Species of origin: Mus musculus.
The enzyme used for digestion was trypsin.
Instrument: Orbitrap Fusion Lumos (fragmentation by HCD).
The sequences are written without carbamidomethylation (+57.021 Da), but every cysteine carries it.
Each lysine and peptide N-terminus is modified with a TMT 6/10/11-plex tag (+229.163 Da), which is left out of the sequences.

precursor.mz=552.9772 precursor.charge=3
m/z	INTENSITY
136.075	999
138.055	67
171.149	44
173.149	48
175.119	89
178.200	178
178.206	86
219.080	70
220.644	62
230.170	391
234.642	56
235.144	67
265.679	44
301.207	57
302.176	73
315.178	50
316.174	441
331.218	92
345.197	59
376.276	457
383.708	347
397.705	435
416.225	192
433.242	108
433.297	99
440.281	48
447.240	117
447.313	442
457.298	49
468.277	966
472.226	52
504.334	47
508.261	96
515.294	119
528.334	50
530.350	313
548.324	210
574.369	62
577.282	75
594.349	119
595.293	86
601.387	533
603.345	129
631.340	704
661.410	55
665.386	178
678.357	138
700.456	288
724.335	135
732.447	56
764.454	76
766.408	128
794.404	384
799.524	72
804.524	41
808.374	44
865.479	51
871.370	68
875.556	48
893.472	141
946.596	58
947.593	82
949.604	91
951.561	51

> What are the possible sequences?
THYYVVAM(ox)AK
Confidence: 0.99

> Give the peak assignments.
136.075 (Y immonium) | 219.080 (int(AM(ox))) | 230.170 (whole tag) | 234.642 (b2 2+) | 316.174 (b3 2+) | 331.218 (b1) | 376.276 (y1) | 397.705 (b4 2+) | 433.242 (int(YVVA)) | 440.281 (a2) | 447.240 (b5 2+) | 447.313 (y2) | 468.277 (b2) | 530.350 (y3-CH4SO) | 594.349 (y3) | 601.387 (y4-CH4SO) | 603.345 (a3) | 631.340 (b3) | 665.386 (y4) | 700.456 (y5-CH4SO) | 764.454 (y5) | 766.408 (a4) | 794.404 (b4) | 799.524 (y6-CH4SO) | 865.479 (a5) | 893.472 (b5)

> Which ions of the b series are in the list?
b1, b2, b3, b4 and b5.